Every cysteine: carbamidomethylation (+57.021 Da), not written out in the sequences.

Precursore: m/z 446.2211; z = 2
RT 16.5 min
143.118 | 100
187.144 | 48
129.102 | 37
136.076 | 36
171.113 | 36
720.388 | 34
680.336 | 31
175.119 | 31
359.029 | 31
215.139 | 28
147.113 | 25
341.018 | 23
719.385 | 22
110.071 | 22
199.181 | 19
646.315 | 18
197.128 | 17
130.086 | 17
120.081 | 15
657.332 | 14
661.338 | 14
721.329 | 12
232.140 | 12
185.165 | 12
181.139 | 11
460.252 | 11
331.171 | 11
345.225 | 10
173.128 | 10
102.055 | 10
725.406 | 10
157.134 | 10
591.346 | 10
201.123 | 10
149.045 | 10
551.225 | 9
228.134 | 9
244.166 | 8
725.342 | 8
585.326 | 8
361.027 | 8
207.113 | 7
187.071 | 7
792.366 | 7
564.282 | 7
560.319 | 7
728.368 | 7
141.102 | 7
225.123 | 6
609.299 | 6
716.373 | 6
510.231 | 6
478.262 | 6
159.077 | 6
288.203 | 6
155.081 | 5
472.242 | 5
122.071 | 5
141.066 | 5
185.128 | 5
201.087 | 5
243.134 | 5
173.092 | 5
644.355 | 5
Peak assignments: 143.12 a2+, 171.11 b2+, 175.12 y1+, 228.13 b3+, 551.23 y4+, 657.33 y6-CH4SO+, 721.33 y6+, 728.37 y7-CH4SO+, 792.37 y7+
ID: VAGIDM[Oxidation]NR - 98%
Modified residues: oxidation on M6
Monoisotopic mass: 890.4280 Da
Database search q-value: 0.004
Neutral mass: 890.428 Da

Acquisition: Proteins were digested with trypsin. For these measurements the instrument was Orbitrap Fusion and fragmentation was done by HCD.